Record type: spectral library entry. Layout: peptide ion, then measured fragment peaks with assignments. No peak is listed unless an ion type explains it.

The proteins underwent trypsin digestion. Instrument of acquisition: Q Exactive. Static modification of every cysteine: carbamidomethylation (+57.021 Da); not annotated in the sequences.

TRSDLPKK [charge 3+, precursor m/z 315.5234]
picco 147.11: 0.117 (y1)
picco 226.15: 0.316 (int(PK))
picco 241.13: 0.285 (b2-NH3)
picco 258.16: 0.080 (b2)
picco 275.21: 0.109 (y2)
picco 372.26: 0.146 (y3)
picco 460.22: 1.000 (b4)
Posterior probability: 99%

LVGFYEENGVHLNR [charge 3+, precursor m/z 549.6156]
picco 102.05: 0.036 (imm(E))
picco 110.07: 0.122 (imm(H))
picco 120.08: 0.410 (imm(F))
picco 136.08: 1.000 (imm(Y))
picco 175.12: 0.124 (y1)
picco 177.10: 0.204 (int(GF-CO))
picco 185.17: 0.643 (a2)
picco 205.10: 0.079 (int(GF))
picco 213.16: 0.102 (b2)
picco 223.16: 0.027 (int(HL-CO))
picco 251.15: 0.047 (int(HL))
picco 265.12: 0.100 (int(YE-CO))
picco 270.18: 0.028 (b3)
picco 289.16: 0.100 (y2)
picco 293.11: 0.081 (int(YE))
picco 368.16: 0.025 (int(GFY))
picco 402.25: 0.113 (y3)
picco 522.28: 0.041 (y4-NH3)
picco 534.26: 0.045 (y9^2)
picco 539.30: 0.309 (y4)
picco 615.80: 0.025 (y10^2)
picco 695.40: 0.147 (y6)
picco 792.41: 0.028 (y7-NH3)
picco 809.44: 0.231 (y7)
picco 920.46: 0.070 (y8-H2O)
picco 938.47: 0.247 (y8)
picco 1050.49: 0.058 (y9-NH3)
picco 1067.52: 0.310 (y9)
Posterior probability: 99%

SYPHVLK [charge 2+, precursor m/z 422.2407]
picco 110.07: 0.092 (imm(H))
picco 129.10: 0.112 (y1-H2O)
picco 130.09: 0.070 (y1-NH3)
picco 136.08: 0.326 (imm(Y))
picco 147.11: 0.114 (y1)
picco 207.12: 0.039 (int(PH-CO))
picco 209.14: 0.056 (int(HV-CO))
picco 223.11: 1.000 (a2)
picco 235.12: 0.741 (int(PH))
picco 237.13: 0.109 (int(HV))
picco 248.67: 0.024 (y4^2)
picco 251.10: 0.019 (b2)
picco 260.20: 0.037 (y2)
picco 334.19: 0.208 (int(PHV))
picco 350.22: 0.022 (int(HVL))
picco 359.27: 0.110 (y3)
picco 447.27: 0.060 (int(PHVL))
picco 496.32: 0.076 (y4)
picco 593.38: 0.256 (y5)
Posterior probability: 98%

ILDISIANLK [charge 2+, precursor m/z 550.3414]
picco 129.10: 0.181 (y1-H2O)
picco 130.09: 0.085 (y1-NH3)
picco 147.11: 0.184 (y1)
picco 173.13: 0.194 (int(IS-CO))
picco 183.11: 0.066 (int(IS-H2O))
picco 186.09: 0.128 (int(AN))
picco 199.18: 1.000 (a2)
picco 201.12: 0.445 (int(IS))
picco 227.18: 0.319 (b2)
picco 229.12: 0.207 (int(LD))
picco 260.20: 0.161 (y2)
picco 272.16: 0.058 (int(SIA))
picco 298.14: 0.188 (int(DIS-H2O))
picco 299.17: 0.093 (int(IAN))
picco 316.15: 0.171 (int(DIS))
picco 342.20: 0.265 (b3)
picco 357.21: 0.118 (y3-NH3)
picco 374.24: 0.166 (y3)
picco 386.20: 0.072 (int(SIAN))
picco 428.25: 0.081 (y4-NH3)
picco 429.24: 0.085 (int(LDIS))
picco 445.28: 0.301 (y4)
picco 558.36: 0.087 (y5)
picco 645.39: 0.380 (y6)
picco 758.48: 0.158 (y7)
picco 873.50: 0.378 (y8)
Posterior probability: 99%

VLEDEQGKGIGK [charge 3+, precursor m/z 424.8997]
picco 101.07: 0.133 (imm(Q))
picco 102.06: 0.218 (imm(E))
picco 129.10: 1.000 (y1-H2O)
picco 130.09: 0.339 (y1-NH3)
picco 147.11: 0.265 (y1)
picco 185.17: 0.558 (a2)
picco 186.12: 0.261 (y2-H2O)
picco 204.13: 0.458 (y2)
picco 374.24: 0.182 (y4)
picco 502.33: 0.057 (y5)
picco 559.36: 0.250 (y6)
picco 670.38: 0.087 (y7-NH3)
picco 931.48: 0.151 (y9)
Posterior probability: 99%